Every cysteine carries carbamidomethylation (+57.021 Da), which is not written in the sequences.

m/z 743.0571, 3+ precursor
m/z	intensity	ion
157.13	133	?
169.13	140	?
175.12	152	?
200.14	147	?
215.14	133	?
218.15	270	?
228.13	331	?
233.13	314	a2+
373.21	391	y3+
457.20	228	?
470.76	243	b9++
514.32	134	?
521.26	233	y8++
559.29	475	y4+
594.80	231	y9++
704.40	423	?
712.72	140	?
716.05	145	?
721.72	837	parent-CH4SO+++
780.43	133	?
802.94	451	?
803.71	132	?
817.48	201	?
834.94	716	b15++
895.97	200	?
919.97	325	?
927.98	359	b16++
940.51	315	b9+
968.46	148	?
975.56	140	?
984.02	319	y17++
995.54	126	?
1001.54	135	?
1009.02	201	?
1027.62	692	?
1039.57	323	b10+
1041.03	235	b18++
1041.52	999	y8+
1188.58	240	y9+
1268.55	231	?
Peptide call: M(+15.99)IANRPALGVFPNRDWPEK (probable)
Mods: oxidation on M1
Calculated monoisotopic mass: 2226.1368 Da
Mass error: +5.7 ppm
Matched intensity: 53%
Backbone bonds with an ion: 7 of 18
Taxon: Nasonia vitripennis
Observed mass: 2226.149 Da

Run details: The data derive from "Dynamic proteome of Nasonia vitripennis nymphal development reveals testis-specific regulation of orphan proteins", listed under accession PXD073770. Taxon: Nasonia vitripennis. The digestion used trypsin. The instrument in this experiment was Q Exactive HF.